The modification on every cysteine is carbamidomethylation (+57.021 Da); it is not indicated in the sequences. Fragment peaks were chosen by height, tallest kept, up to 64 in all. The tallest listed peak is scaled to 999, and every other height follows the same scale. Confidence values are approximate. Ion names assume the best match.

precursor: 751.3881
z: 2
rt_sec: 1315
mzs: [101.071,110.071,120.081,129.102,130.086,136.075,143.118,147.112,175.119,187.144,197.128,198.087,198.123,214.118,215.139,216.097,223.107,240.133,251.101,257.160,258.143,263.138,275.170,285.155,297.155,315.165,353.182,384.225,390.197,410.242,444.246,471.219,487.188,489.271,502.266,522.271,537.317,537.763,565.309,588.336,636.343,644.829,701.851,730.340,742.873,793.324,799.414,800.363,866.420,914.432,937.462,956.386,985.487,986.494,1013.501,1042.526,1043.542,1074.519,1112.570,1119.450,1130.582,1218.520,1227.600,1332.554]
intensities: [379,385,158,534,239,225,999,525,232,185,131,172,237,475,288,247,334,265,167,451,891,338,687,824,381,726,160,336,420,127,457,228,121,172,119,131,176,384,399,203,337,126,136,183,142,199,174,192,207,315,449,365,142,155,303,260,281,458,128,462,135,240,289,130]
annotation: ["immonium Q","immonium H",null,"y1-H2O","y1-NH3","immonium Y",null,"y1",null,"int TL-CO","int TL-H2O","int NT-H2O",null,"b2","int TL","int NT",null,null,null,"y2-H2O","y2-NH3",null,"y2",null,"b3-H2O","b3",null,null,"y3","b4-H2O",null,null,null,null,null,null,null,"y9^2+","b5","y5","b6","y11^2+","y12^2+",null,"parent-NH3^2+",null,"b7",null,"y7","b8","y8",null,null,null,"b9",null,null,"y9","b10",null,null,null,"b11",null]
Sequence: VNTLHAYDVVDQK (99%)
PTMs: none | Elemental formula: C66H104N18O22 | Theoretical neutral mass: 1500.7573 Da | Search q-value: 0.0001 | Order taken from the database: none

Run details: The origin of the sample is Arabidopsis thaliana. Recorded for this sample: material: anthers; time: flower stage 12-15; genotype: wild type; extract: anti-FLAG immunoprecipitation. Protease for the digest: trypsin. Mass spectrometer: LTQ. Fragmentation method: HCD.